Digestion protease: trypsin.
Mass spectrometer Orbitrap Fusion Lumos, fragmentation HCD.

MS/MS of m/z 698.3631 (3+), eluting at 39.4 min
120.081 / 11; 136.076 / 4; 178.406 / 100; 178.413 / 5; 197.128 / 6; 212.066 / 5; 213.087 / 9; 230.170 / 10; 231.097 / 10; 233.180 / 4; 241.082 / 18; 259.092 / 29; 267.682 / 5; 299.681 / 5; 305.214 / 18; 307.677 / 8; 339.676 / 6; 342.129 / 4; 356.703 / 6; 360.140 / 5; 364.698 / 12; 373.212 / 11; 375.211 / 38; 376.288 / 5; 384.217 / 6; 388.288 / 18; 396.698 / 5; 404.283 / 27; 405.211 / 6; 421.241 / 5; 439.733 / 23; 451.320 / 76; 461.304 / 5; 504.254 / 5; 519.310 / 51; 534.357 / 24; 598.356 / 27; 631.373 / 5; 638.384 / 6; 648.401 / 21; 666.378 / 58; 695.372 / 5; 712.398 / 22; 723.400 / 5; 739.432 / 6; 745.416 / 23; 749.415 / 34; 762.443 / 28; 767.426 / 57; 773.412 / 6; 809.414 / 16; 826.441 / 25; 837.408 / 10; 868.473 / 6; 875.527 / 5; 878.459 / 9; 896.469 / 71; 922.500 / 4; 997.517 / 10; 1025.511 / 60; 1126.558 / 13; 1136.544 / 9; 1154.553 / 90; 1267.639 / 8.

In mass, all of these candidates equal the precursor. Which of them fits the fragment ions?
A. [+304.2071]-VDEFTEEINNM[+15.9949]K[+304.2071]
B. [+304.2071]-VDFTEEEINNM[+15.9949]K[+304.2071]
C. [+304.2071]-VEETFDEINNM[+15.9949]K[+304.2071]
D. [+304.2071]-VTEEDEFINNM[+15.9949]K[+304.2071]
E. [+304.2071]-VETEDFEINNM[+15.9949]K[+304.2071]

B fits best. Matching the b and y ions to the spectrum gives 12 for A, 14 for B, 10 for C, 10 for D and 11 for E.

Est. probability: 99%
Annotation:
b7 1154.553
y1 451.320
b5 896.469
b6 1025.511
b3 666.378
b4 767.426
b2 519.310
b4-H2O 749.415
internal EE 259.092
y4-CH4SO 762.443
b1 404.283
y2 598.356
y4 826.441
y2-CH4SO 534.357
y3 712.398
y3-CH4SO 648.401
internal EE-H2O 241.082
cleaved tag 305.214
y4-NH3 809.414
a7 1126.558
imm(F) 120.081
a6 997.517
internal TE 231.097
b7-H2O 1136.544
b5-H2O 878.459
internal TE-H2O 213.087
b8 1267.639
a4 739.432
y4-NH3 2+ 405.211
y3 2+ 356.703
a5 868.473
a3 638.384
a1 376.288
y2-CH4SO 2+ 267.682
y2 2+ 299.681
y5-CH4SO 875.527
internal TEE 360.140
y3-NH3 695.372
internal TEE-H2O 342.129
y5-NH3 922.500